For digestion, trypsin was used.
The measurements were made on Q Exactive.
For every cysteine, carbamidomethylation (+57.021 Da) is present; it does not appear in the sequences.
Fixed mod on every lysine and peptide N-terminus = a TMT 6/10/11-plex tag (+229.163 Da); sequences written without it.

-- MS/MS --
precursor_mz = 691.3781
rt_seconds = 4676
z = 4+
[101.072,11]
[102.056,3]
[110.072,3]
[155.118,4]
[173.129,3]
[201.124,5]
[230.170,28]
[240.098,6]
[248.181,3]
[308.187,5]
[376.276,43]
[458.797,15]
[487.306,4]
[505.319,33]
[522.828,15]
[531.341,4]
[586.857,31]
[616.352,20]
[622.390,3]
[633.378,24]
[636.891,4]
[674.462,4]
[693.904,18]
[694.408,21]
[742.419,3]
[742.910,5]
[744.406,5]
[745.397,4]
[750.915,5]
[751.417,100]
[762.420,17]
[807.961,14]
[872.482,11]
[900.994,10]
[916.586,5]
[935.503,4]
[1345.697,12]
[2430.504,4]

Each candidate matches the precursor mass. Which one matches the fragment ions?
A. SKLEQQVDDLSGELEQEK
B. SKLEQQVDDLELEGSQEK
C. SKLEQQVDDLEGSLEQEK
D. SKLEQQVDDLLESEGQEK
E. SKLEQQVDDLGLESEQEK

C.

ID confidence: confident, 99%
What each peak is: 376.276 -> y1 | 505.319 -> y2 | 633.378 -> y3 | 762.420 -> y4 | 674.462 -> b2 | 916.586 -> b4 | 458.797 -> b4^2 | 522.828 -> b5^2 | 586.857 -> b6^2 | 693.904 -> b8^2 | 751.417 -> b9^2 | 807.961 -> b10^2 | 872.482 -> b11^2 | 900.994 -> b12^2 | 487.306 -> y2-H2O | 616.352 -> y3-NH3 | 308.187 -> y3-H2O^2 | 744.406 -> y4-H2O | 745.397 -> y4-NH3 | 742.419 -> b9-H2O^2 | 742.910 -> b9-NH3^2 | 935.503 -> b13-H2O^2 | 173.129 -> internal SL-CO | 201.124 -> internal SL | 101.072 -> imm. Q | 102.056 -> imm. E | 230.170 -> cleaved tag | 694.408 -> b8^2+i